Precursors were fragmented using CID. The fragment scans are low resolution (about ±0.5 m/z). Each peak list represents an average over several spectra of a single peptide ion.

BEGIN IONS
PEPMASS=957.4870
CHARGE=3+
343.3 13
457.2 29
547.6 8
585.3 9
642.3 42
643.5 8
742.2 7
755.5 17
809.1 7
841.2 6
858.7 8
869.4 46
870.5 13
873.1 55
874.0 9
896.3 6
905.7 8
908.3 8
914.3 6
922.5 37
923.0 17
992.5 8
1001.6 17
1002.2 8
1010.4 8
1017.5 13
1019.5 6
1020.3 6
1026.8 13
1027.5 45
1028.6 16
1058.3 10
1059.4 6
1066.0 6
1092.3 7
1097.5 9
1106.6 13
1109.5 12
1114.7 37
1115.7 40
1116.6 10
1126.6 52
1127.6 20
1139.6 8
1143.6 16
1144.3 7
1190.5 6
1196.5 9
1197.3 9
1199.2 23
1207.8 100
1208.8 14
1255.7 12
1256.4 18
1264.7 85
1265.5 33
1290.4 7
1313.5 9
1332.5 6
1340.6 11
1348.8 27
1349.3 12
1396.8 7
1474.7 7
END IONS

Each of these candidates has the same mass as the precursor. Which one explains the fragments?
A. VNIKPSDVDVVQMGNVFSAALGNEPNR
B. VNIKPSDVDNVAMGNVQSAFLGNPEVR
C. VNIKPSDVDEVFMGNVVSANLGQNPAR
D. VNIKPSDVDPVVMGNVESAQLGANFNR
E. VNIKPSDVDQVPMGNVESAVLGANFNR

Answer C: VNIKPSDVDEVFMGNVVSANLGQNPAR. Compare the matched b and y ions: 8 for A, 5 for B, 25 for C, 6 for D and 5 for E.

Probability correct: 99%
What each peak is: 343.3 = y3, 457.2 = y4, 585.3 = y5, 642.3 = y6, 755.5 = y7 or y15-H2O++, 869.4 = y8, 870.5 = y8 M+1, 873.1 = b16++, 922.5 = b17++ or y9-H2O, 992.5 = b19-H2O++, 1001.6 = b19++, 1010.4 = y10-NH3, 1027.5 = y10, 1028.6 = y10 M+1, 1097.5 = b10, 1109.5 = y11-NH3, 1126.6 = y11, 1127.6 = y11 M+1, 1143.6 = b22++, 1196.5 = b11, 1207.8 = b23++, 1255.7 = b24-H2O++, 1264.7 = b24++, 1313.5 = b25++, 1348.8 = b26++, 1396.8 = y14, 1474.7 = b13